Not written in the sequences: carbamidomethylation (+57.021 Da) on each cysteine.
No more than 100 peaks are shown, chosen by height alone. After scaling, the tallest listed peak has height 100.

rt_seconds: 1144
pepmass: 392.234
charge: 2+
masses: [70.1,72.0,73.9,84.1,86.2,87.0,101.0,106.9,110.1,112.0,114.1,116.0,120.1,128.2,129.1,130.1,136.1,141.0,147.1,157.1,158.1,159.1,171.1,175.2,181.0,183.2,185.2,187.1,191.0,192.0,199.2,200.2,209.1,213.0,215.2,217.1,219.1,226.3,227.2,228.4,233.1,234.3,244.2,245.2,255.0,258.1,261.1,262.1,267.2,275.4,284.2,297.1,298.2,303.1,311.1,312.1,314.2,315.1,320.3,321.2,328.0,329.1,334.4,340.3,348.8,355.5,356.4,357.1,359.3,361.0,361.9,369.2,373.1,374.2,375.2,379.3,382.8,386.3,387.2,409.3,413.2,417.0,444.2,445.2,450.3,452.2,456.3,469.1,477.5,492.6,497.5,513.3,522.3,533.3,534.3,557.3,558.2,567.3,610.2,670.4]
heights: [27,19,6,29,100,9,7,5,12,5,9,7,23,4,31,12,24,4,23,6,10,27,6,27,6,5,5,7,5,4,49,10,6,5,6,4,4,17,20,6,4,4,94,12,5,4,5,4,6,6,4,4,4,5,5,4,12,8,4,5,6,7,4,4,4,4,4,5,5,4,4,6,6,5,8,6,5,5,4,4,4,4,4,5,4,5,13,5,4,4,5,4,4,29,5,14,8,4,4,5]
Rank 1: LITPDPK (high)
Molecular formula: C36H62N8O11
Backbone bonds with an ion: 5 of 6
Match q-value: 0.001
Protein's organism: Toxoplasma gondii
Precursor neutral mass: 782.453 Da
Fragment ions:
70.1  imm P
129.1  y1-H2O
147.1  y1
199.2  a2
227.2  b2
244.2  y2
456.3  y4
522.3  b5-H2O
557.3  y5
670.4  y6

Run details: Sample organism: Toxoplasma gondii. Digest: trypsin. Mass spectrometer used: Orbitrap Eclipse. Fragments were measured at unit resolution, so match them within 0.5 m/z.